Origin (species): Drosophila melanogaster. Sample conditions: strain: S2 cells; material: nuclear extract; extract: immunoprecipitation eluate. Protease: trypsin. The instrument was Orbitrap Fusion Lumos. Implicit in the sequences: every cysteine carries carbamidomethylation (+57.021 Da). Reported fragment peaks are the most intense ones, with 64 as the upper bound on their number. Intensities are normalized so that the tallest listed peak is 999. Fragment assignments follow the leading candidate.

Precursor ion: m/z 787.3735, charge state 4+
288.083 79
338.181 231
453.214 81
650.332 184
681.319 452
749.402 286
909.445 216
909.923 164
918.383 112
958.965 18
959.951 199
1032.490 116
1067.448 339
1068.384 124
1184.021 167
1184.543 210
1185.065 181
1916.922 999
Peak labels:
1916.922  b17+
681.319  y5+
1067.448  y9+
749.402  b7+
338.181  y2+
909.445  b16++
959.951  y16-NH3++
650.332  b6+
453.214  y3+
288.083  internal GDD
958.965  b17++
Best candidate: NPRPGQVYNNANQHINVYGDDVEVDYR 0.90
Theoretical neutral mass: 3145.4602 Da
Precursor error: +1.5 ppm
Intensity explained: 74%
Bonds covered: 8 of 26
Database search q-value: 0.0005
Protein: Putative GPI-anchor transamidase (PIG-K, Q8T4E1)
Organism: Drosophila melanogaster
Precursor neutral mass: 3145.465 Da